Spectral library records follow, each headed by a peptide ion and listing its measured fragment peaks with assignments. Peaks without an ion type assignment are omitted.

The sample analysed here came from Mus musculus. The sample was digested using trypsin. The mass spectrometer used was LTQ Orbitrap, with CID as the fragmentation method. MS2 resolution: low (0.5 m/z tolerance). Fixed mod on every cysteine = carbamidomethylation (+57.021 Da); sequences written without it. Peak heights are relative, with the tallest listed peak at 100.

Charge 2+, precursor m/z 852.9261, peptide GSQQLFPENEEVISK
(347.31 3) y3
(429.34 4) y4-17
(496.34 3) b5-18
(497.27 7) b5-17
(498.38 3) b5-17 iso1
(514.24 14) b5
(515.35 4) b5 iso1
(633.41 3) a6
(643.34 16) b6-18
(661.37 39) b6
(662.37 11) b6 iso1
(704.40 2) y6
(818.51 3) y7
(843.99 5) parent-18^2
(1044.59 100) y9
(1045.58 63) y9 iso1
(1191.57 51) y10
(1192.56 27) y10 iso1
(1259.57 2) b11
(1304.75 3) y11
(1358.68 4) b12
(1359.70 4) b12 iso1
(1471.71 5) b13
(1472.86 3) b13 iso1
Certainty: confident

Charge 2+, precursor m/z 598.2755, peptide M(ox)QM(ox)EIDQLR
(276.16 15) b2
(288.30 28) y2
(416.37 40) y3
(423.33 18) b3
(531.31 100) y4
(532.36 39) y4 iso1
(534.24 16) b4-18
(552.20 32) b4
(644.52 37) y5
(665.35 23) b5
(773.51 72) y6
(774.52 19) y6 iso1
(920.51 94) y7
(921.49 37) y7 iso1
Certainty: confident

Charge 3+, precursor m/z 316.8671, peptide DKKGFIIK
(129.20 5) y1-18
(147.18 16) y1
(260.30 59) y2
(288.87 100) b5^2
(310.93 11) parent-18^3
(345.54 29) b6^2
(373.41 36) y3
(374.39 10) y3 iso1
(393.04 10) b7-18^2
(576.31 44) b5
(689.62 4) b6
(690.47 1) b6 iso1
Certainty: confident

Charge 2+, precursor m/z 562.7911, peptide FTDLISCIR
(221.13 4) a2
(249.18 7) b2
(288.41 6) y2
(364.28 11) b3
(448.39 16) y3
(477.21 28) b4
(478.23 9) b4 iso1
(535.36 100) y4
(536.43 25) y4 iso1
(553.91 51) parent-18^2
(572.37 8) b5-18
(573.48 4) b5-18 iso1
(590.40 30) b5
(591.36 13) b5 iso1
(648.47 48) y5
(649.43 13) y5 iso1
(677.53 7) b6
(761.49 10) y6
(762.62 4) y6 iso1
(876.64 36) y7
(877.60 9) y7 iso1
(950.62 5) b8
Certainty: confident